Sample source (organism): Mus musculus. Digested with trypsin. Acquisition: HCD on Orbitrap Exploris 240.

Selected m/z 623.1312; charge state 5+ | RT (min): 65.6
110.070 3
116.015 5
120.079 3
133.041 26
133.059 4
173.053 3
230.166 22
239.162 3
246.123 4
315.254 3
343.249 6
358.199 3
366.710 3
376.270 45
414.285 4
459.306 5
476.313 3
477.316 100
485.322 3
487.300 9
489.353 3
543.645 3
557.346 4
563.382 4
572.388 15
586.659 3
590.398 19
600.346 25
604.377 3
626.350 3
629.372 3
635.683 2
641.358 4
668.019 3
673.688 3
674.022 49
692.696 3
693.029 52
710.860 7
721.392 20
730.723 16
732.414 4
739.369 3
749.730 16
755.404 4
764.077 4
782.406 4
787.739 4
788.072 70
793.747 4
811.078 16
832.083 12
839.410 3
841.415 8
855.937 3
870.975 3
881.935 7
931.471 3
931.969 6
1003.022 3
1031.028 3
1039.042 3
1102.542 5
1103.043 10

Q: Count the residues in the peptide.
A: 23 residues.

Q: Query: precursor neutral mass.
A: 3110.620 Da, obtained as 5 × (m/z − 1.00728).

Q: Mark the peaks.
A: 376.27 -> y1 +K[+229.1629] | 477.32 -> y2 +T | 239.16 -> y2(2+) | 590.40 -> y3 +L | 343.25 -> b1 +[+229.1629]-L | 414.29 -> b2 +A | 485.32 -> b3 +A | 600.35 -> b4 +D | 557.35 -> b7(2+) +VGK[+229.1629] | 629.37 -> b9(2+) +GS | 543.65 -> b12(3+) +SQR | 586.66 -> b13(3+) +E | 635.68 -> b14(3+) +F | 674.02 -> b15(3+) +N[+0.9840] | 1039.04 -> b16(2+) +G | 693.03 -> b16(3+) | 730.72 -> b17(3+) +L | 749.73 -> b18(3+) +G | 788.07 -> b19(3+) +D | 841.42 -> b20(3+) +C[+57.0215] | 459.31 -> y2-H2O | 572.39 -> y3-H2O | 732.41 -> y4-H2O | 366.71 -> y4-H2O(2+) | 870.98 -> b13-NH3(2+) | 315.25 -> a1 | 173.05 -> int. N[+0.9840]G | 120.08 -> imm(F) | 133.04 -> imm(C(cam)) | 230.17 -> whole tag

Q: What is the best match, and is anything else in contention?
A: [+229.1629]-LAADVGK[+229.1629]GSSQREFN[+0.9840]GLGDC[+57.0215]LTK[+229.1629] (0.85)